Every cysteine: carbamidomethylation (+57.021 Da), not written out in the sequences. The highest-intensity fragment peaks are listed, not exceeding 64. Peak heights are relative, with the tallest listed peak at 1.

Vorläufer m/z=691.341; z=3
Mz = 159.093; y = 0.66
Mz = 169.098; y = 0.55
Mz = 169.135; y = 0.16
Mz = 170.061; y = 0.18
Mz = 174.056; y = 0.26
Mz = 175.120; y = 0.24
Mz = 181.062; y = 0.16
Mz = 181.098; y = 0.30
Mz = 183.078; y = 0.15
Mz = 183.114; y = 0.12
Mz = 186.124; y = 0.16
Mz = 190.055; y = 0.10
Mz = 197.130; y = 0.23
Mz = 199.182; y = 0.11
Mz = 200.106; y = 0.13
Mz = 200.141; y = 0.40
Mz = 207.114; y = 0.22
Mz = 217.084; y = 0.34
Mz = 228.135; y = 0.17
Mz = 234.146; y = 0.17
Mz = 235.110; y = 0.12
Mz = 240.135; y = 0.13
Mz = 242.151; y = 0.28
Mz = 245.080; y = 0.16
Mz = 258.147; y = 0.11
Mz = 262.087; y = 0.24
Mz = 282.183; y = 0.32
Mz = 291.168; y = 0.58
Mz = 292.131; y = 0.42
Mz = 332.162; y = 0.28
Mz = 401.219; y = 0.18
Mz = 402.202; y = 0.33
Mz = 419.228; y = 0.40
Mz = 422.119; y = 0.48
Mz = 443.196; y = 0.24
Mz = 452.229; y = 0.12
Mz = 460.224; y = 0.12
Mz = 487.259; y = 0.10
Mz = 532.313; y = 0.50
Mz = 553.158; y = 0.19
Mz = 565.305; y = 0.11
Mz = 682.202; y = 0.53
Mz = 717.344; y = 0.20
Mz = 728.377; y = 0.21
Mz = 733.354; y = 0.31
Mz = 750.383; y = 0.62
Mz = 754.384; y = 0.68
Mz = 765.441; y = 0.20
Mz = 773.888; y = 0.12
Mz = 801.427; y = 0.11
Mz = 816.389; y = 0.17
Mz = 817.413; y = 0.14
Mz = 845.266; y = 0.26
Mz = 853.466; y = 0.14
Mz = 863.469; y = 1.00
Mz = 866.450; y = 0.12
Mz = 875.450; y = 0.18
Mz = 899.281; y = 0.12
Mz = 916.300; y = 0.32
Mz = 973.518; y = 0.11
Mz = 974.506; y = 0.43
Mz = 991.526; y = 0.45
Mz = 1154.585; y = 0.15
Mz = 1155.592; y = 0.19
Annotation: 754.384 y6, 217.084 a2, 717.344 y13++, 245.080 b2, 773.888 y14++, 258.147 y2-H2O
Possible peptides:
1. DEPALIDAADAHVPYFAEK (60%)
2. anything else (40%)

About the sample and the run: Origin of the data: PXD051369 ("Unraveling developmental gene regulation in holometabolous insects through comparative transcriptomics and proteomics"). The sample is from Bombyx mori. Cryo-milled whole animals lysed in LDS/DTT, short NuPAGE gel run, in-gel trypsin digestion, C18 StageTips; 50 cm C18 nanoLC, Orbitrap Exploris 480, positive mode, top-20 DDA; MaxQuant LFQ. Experimental condition: material: whole animal; time: egg, freshly laid (white); stage: egg. The proteins had been digested by trypsin. Acquisition details: instrument Orbitrap Exploris 480, fragmentation HCD.